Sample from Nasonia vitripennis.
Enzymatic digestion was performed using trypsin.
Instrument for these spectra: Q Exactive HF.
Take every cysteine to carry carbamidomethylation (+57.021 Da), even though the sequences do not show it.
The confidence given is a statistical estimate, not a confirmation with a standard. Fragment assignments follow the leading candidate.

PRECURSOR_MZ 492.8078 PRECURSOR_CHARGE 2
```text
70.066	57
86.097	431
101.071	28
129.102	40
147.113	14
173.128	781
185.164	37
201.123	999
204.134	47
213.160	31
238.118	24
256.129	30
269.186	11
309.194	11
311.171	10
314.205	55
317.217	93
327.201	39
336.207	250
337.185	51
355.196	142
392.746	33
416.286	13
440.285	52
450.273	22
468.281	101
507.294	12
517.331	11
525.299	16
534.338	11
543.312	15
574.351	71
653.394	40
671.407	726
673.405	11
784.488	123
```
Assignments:
147.11	y1 +K
204.13	y2 +G
317.22	y3 +I
416.29	y4 +V
517.33	y5 +T
574.35	y6 +G
671.41	y7 +P
336.21	y7^2
784.49	y8 +I
392.75	y8^2
201.12	b2 +TV
314.21	b3 +I
468.28	b5 +PG
129.10	y1-18
653.39	y7-18
327.20	y7-18^2
450.27	b5-18
173.13	a2
440.29	a5
185.16	int(VI-28)
213.16	int(VI)
238.12	int(PGT-18)
256.13	int(PGT)
355.20	int(PGTV)
525.30	int(PGTVIG)
70.07	P immonium
86.10	L/I immonium
Top candidate: TVIPGTVIGK
Confidence in the match: 0.99
Modifications: none
Chemical formula: C45H81N11O13
Calculated monoisotopic mass: 983.6015 Da
Bonds covered: 8 of 9
Protein match: Peptidase M20 dimerisation domain-containing protein (A0A7M7HCK2)
Protein positions: 334-343
Taxon: Nasonia vitripennis
Precursor neutral mass: 983.601 Da